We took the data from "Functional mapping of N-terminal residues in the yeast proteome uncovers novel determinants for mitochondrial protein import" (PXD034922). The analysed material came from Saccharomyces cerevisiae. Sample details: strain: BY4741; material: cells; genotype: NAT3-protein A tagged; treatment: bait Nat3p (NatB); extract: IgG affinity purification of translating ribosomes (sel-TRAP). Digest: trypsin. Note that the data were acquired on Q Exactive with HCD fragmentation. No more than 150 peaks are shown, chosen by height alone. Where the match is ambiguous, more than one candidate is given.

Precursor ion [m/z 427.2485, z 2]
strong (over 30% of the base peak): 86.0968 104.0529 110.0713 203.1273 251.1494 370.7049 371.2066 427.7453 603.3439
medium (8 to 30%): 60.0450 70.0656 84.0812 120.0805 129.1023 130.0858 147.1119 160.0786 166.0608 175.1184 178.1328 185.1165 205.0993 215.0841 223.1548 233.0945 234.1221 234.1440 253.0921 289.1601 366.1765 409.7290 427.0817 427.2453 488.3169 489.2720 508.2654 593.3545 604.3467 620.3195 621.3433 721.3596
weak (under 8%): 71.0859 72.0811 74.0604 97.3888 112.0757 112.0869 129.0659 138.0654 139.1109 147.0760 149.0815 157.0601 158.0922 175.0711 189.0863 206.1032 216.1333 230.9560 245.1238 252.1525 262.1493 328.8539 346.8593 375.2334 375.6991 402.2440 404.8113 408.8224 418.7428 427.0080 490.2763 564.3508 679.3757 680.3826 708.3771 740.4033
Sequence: LHDLISR (99%)
Modifications: none | Calculated monoisotopic mass: 852.4818 Da | Matched intensity: 46% | Protein match: N-terminal acetyltransferase B complex subunit MDM20 (MDM20, Q12387) | Protein positions: 682-688 | Precursor neutral mass: 852.482 Da | Termini: one end was not made by the enzyme | Order not fixed by the main ion series: none
Assignments:
y(1): 175.1184
y(2): 262.1493
y(3): 375.2334
y(4): 488.3169
y(5): 603.3439
y(6): 740.4033
y(6)++: 370.7049
b(2): 251.1494
b(3): 366.1765
b(6): 679.3757
y(1)-NH3: 158.0922
y(2)-NH3: 245.1238
a(2): 223.1548
parent++: 427.2453
int(HD): 253.0921
immonium S: 60.0450
immonium L/I: 86.0968
immonium H: 110.0713
immonium R-NH3: 112.0869
b(2) isotope: 252.1525
y(6)++ isotope: 371.2066
y(5) isotope: 604.3467